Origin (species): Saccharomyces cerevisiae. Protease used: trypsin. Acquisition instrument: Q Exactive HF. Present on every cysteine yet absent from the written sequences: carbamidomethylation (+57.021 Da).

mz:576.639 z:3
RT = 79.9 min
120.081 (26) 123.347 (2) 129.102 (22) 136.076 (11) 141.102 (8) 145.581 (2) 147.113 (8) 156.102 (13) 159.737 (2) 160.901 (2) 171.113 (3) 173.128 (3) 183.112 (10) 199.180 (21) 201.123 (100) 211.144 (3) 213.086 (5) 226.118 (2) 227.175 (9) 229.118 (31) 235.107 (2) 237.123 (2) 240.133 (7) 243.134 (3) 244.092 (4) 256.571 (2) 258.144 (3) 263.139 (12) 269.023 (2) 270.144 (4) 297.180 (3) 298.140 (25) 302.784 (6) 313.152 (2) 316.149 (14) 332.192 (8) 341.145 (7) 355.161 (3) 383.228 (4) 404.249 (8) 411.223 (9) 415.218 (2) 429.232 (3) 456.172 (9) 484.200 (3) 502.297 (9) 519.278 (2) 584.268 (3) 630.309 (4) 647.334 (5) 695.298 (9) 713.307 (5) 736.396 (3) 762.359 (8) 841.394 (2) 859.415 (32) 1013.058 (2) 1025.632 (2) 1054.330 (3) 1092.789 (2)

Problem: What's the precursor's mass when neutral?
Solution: Multiplying (m/z − 1.00728) by 3 gives a neutral mass of 1726.895 Da.

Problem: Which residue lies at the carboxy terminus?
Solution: K (lysine).

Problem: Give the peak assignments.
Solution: y1-H2O = 129.102 | y1 = 147.113 | a2 = 201.123 | b2 = 229.118 | y2-H2O = 258.144 | int. LDS-H2O = 298.140 | int. LDS = 316.149 | int. PDQ = 341.145 | y3 = 404.249 | int. DSLV = 415.218 | int. LLDS = 429.232 | int. PDQD = 456.172 | y4 = 519.278 | int. PDQDK = 584.268 | y5-NH3 = 630.309 | y5 = 647.334 | int. PDQDKE = 713.307 | y6 = 762.359 | y7 = 859.415

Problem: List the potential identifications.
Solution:
#1 DILLDSLVPDQDKEK, probability 0.99

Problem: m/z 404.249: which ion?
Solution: Ion y3 is the peak at m/z 404.249: the last 3 residues (KEK), charge 1+.

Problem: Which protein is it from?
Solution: Protein MPE1 (MPE1, P35728), residues 334 to 348.

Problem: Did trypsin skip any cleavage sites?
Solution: Cleavage was missed after K13, for a total of 1.

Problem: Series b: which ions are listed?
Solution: b2.